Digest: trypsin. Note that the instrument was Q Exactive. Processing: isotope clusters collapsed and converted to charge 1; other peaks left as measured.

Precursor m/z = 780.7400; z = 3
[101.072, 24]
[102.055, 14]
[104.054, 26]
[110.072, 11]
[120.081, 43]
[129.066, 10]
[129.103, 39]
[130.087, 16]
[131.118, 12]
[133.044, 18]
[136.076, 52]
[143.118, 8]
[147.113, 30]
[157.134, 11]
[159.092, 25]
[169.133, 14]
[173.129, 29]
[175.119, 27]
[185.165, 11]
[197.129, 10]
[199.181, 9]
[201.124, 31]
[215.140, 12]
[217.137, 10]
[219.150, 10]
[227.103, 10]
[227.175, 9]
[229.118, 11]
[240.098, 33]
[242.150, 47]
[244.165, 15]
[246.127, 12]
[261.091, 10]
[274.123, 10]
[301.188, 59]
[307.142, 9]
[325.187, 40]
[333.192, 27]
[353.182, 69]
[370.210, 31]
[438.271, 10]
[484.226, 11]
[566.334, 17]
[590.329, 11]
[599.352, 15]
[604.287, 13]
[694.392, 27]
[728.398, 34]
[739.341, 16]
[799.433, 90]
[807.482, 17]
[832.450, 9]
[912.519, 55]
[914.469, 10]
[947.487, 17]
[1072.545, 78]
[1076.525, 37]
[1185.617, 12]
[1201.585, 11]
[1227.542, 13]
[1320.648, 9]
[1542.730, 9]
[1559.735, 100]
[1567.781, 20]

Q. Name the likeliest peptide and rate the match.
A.
1. LQQPVQLSC[+57.0215]TLC[+57.0215]LAENAIGPK: 99%

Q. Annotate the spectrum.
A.
| m/z | ion |
|---|---|
| 147.113 | y1 |
| 244.165 | y2 |
| 301.188 | y3 |
| 599.352 | y6 |
| 728.398 | y7 |
| 799.433 | y8 |
| 912.519 | y9 |
| 1072.545 | y10 |
| 1185.617 | y11 |
| 242.150 | b2 |
| 370.210 | b3 |
| 566.334 | b5 |
| 694.392 | b6 |
| 807.482 | b7 |
| 129.103 | y1-H2O |
| 130.087 | y1-NH3 |
| 353.182 | b3-NH3 |
| 325.187 | int QPV |
| 438.271 | int PVQL |
| 101.072 | immonium Q |
| 102.055 | immonium E |
| 133.044 | immonium C(cam) |

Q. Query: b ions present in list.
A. b2, b3, b5, b6 and b7.